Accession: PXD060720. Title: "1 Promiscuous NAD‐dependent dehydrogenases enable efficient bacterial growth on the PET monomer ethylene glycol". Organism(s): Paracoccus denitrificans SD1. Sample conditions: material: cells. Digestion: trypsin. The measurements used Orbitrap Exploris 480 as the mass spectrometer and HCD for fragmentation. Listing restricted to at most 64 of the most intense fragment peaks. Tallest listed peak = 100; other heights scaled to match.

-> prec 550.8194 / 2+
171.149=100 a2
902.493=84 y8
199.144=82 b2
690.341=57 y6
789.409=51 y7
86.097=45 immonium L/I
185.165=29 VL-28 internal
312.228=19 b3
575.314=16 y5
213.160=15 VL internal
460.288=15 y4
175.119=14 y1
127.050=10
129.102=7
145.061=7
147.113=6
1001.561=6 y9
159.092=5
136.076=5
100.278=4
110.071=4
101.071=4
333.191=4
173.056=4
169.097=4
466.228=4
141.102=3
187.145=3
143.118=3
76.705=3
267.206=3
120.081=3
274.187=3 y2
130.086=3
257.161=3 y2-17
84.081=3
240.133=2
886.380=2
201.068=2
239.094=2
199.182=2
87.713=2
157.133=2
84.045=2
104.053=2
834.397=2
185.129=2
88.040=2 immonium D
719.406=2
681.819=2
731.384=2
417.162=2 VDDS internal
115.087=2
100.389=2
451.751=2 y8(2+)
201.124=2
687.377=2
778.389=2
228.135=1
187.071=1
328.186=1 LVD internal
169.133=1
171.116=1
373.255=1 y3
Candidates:
1. VVLVDDSVVR (confidence 99%)
Modifications: none
Intensity explained: 80%
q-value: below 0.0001
Source protein: Amidophosphoribosyltransferase (purF, A1B911)
Protein's organism: Paracoccus denitrificans
Neutral mass: 1099.624 Da